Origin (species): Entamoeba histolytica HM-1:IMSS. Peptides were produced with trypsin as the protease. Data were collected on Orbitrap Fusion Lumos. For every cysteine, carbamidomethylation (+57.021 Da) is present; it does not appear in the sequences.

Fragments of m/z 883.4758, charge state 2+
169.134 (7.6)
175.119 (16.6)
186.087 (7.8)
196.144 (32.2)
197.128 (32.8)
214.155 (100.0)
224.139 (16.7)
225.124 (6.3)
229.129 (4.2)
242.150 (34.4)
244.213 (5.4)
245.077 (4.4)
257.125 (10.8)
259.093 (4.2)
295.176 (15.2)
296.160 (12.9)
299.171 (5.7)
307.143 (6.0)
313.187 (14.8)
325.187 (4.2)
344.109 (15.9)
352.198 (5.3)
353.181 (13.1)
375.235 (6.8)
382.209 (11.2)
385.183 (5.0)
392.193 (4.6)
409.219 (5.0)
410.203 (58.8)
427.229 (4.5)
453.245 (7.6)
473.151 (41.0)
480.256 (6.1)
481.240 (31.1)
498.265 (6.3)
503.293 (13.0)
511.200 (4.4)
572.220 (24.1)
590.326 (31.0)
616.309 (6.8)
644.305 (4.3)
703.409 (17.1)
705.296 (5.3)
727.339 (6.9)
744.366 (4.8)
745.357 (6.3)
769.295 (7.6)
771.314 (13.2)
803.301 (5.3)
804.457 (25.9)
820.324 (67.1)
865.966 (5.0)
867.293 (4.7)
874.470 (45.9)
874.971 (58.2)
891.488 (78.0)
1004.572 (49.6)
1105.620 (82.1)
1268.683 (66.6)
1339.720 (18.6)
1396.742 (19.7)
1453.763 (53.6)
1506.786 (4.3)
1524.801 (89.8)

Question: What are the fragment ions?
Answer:
y1 +R	175.119
y3 +TV	375.235
y5 +GA	503.293
y6 +S	590.326
y7 +I	703.409
y8 +T	804.457
y9 +S	891.488
y10 +L	1004.572
y11 +T	1105.620
y12 +Y	1268.683
y13 +A	1339.720
y14 +G	1396.742
y15 +G	1453.763
y16 +A	1524.801
b2 +QI	242.150
b3 +A	313.187
b5 +GG	427.229
b6 +A	498.265
y16-H2O	1506.786
b2-H2O	224.139
b2-NH3	225.124
b3-H2O	295.176
b3-NH3	296.160
b4-H2O	352.198
b4-NH3	353.181
b5-H2O	409.219
b5-NH3	410.203
b6-H2O	480.256
b6-NH3	481.240
b7-NH3	644.305
b8-H2O	744.366
b8-NH3	745.357
a2	214.155
parent-H2O^2	874.470
int(AGG)	186.087
int(AGGA)	257.125
int(IAGG)	299.171
parent-H2O^2 M+1	874.971

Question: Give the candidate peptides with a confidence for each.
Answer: {"QIAGGAYTLSTISGATVR": "very strong, 99%"}

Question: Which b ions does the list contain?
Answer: b2, b3, b5 and b6.

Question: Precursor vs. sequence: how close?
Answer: We calculate m/z 883.4758, so the error is 0.0 ppm.